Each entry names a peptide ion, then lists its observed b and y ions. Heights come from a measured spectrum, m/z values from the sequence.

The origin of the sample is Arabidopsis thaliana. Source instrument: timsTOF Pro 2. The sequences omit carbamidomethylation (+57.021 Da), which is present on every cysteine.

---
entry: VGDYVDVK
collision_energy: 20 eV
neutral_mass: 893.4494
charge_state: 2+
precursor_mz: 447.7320
peak_mz: [361.2082, 460.2766, 623.3399, 649.2828, 738.3668, 795.3883]
int: [217, 657, 440, 639, 193, 1000]
ion: ["y3", "y4", "y5", "b6", "y6", "y7"]

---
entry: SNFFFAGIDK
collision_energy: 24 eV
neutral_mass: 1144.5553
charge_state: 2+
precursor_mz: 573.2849
peak_mz: [375.2238, 432.2453, 650.3508, 771.3461, 797.4192, 884.4301, 944.4876]
int: [527, 638, 977, 740, 953, 803, 1000]
ion: ["y3", "y4", "y6", "b7", "y7", "b8", "y8"]

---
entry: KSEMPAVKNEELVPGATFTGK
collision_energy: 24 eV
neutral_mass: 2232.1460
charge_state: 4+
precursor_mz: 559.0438
peak_mz: [389.7083, 452.2504, 476.2173, 553.2980, 622.3030, 624.3351, 644.3073, 681.3566, 681.8486, 728.3792, 743.3756, 778.4094, 877.4778, 1243.5988]
int: [1000, 382, 489, 601, 770, 410, 219, 219, 56, 590, 343, 899, 309, 489]
ion: ["y8(2+)", "y4", "b4", "y5", "b11(2+)", "y6", "b6", "y7", "y13(2+)", "b13(2+)", "b7", "y8", "y9", "b11"]